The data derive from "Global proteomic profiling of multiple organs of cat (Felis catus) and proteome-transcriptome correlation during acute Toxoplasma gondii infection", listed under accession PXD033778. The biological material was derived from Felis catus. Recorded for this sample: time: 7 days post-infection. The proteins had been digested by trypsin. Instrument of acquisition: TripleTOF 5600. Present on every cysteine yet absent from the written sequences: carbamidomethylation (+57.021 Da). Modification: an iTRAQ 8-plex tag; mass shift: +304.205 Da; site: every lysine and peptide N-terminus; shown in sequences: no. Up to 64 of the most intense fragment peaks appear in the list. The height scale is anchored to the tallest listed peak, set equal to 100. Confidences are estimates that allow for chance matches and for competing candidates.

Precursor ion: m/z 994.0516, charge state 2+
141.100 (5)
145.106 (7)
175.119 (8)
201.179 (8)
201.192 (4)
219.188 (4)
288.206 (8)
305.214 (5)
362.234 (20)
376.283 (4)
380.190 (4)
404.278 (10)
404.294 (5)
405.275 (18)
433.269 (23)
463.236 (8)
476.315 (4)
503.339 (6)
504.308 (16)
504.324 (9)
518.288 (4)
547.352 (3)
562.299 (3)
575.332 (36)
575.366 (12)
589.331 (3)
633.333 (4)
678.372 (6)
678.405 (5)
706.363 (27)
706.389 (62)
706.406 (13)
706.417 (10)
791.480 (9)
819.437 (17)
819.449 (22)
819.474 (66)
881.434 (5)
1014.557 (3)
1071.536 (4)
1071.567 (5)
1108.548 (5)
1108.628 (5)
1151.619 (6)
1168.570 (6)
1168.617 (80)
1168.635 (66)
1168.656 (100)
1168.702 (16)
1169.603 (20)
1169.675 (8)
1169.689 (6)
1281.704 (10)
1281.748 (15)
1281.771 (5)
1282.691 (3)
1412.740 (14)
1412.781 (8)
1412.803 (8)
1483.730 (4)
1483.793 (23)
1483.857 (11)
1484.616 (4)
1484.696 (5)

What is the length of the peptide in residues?
It contains 17 residues.

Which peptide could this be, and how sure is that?
GAAAMIPGPQTVATEIR, 99%

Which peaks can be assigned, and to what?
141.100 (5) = ?
145.106 (7) = ?
175.119 (8) = y1
201.179 (8) = ?
201.192 (4) = ?
219.188 (4) = ?
288.206 (8) = y2
305.214 (5) = intact tag
362.234 (20) = b1
376.283 (4) = ?
380.190 (4) = internal-PGPQ
404.278 (10) = ?
404.294 (5) = ?
405.275 (18) = a2
433.269 (23) = b2
463.236 (8) = ?
476.315 (4) = a3
503.339 (6) = ?
504.308 (16) = b3
504.324 (9) = ?
518.288 (4) = y4
547.352 (3) = ?
562.299 (3) = ?
575.332 (36) = ?
575.366 (12) = ?
589.331 (3) = y5
633.333 (4) = ?
678.372 (6) = ?
678.405 (5) = ?
706.363 (27) = ?
706.389 (62) = b5
706.406 (13) = ?
706.417 (10) = ?
791.480 (9) = a6
819.437 (17) = ?
819.449 (22) = ?
819.474 (66) = b6
881.434 (5) = ?
1014.557 (3) = y9
1071.536 (4) = ?
1071.567 (5) = y10
1108.548 (5) = ?
1108.628 (5) = ?
1151.619 (6) = y11-NH3
1168.570 (6) = ?
1168.617 (80) = ?
1168.635 (66) = y11
1168.656 (100) = ?
1168.702 (16) = ?
1169.603 (20) = ?
1169.675 (8) = ?
1169.689 (6) = ?
1281.704 (10) = y12
1281.748 (15) = ?
1281.771 (5) = ?
1282.691 (3) = b11-NH3
1412.740 (14) = y13
1412.781 (8) = ?
1412.803 (8) = ?
1483.730 (4) = ?
1483.793 (23) = y14
1483.857 (11) = ?
1484.616 (4) = ?
1484.696 (5) = ?

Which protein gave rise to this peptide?
FERM domain-containing protein (EPB41L1, A0ABI7ZQX0), residues 1495 to 1511.

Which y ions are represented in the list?
y1, y2, y4, y5, y9, y10, y11, y12, y13 and y14.

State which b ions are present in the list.
b1, b2, b3, b5 and b6.

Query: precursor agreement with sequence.
The computed m/z is 994.0510; the error is therefore +0.6 ppm.